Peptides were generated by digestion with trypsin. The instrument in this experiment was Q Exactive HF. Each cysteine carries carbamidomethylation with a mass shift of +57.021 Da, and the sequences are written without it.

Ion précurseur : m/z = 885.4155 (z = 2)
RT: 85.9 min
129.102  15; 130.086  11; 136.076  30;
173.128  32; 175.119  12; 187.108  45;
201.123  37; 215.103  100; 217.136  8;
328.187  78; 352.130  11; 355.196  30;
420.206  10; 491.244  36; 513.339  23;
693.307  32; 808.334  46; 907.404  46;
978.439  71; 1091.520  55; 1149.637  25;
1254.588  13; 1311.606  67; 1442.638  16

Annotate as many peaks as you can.
* 420.206 = y4
* 491.244 = y5
* 693.307 = y7
* 808.334 = y8
* 907.404 = y9
* 978.439 = y10
* 1091.520 = y11
* 1254.588 = y12
* 1311.606 = y13
* 1442.638 = y14
* 215.103 = b2
* 328.187 = b3
* 129.102 = y1-H2O
* 130.086 = y1-NH3
* 187.108 = a2
* 136.076 = Y immonium

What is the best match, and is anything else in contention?
DVLMGYLAVDSDAGSEK - 0.99

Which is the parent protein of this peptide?
UPF0182 protein F6W70_05645 (F6W70_05645, A0AAD3ZZE3, Microbacterium maritypicum), residues 757 to 773 (not unique: other genes encoding it, 2).

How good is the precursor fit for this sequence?
Theoretical m/z 885.4167; mass error -1.4 ppm.